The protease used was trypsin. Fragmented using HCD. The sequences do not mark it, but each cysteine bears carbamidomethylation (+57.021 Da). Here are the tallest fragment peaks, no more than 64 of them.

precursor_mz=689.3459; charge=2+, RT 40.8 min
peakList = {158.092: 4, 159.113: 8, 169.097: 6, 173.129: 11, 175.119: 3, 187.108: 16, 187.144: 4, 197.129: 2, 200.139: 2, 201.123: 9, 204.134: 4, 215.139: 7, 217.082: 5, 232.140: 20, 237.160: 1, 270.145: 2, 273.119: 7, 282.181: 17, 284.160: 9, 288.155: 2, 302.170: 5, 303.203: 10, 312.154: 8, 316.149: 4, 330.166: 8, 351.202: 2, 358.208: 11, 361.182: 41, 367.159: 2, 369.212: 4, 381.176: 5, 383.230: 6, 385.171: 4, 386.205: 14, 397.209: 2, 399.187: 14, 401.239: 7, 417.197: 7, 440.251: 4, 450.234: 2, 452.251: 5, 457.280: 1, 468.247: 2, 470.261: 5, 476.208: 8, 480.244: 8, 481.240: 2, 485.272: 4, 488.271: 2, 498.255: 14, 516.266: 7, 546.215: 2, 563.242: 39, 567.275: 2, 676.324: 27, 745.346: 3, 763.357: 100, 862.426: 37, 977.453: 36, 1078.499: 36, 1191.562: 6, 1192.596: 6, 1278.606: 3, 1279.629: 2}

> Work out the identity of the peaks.
* 158.092 = y_1-NH3
* 159.113 = a_2
* 169.097 = b_2-H2O
* 173.129 = internal-SL-CO
* 175.119 = y_1
* 187.108 = b_2
* 187.144 = internal-LT-CO
* 197.129 = internal-LT-H2O
* 201.123 = internal-SL
* 215.139 = internal-LT
* 217.082 = internal-TN[Deamidated]
* 232.140 = y_2
* 270.145 = internal-SIS-H2O
* 282.181 = b_3-H2O
* 284.160 = internal-SLT-H2O
* 288.155 = internal-SIS
* 302.170 = internal-SLT
* 312.154 = internal-LTN[Deamidated]-H2O
* 316.149 = internal-TN[Deamidated]V
* 330.166 = internal-LTN[Deamidated]
* 361.182 = y_3
* 383.230 = b_4-H2O
* 401.239 = b_4
* 417.197 = internal-SLTN[Deamidated]
* 476.208 = y_4
* 488.271 = a_5
* 498.255 = b_5-H2O
* 516.266 = b_5
* 546.215 = y_5-NH3
* 563.242 = y_5
* 676.324 = y_6
* 745.346 = y_7-H2O
* 763.357 = y_7
* 862.426 = y_8
* 977.453 = y_9
* 1078.499 = y_10
* 1278.606 = y_12

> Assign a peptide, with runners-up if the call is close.
VSLTN[Deamidated]VSISDEGR
Certainty: 0.99
Not ruled out: none found

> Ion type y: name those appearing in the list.
y1, y2, y3, y4, y5, y6, y7, y8, y9, y10 and y12.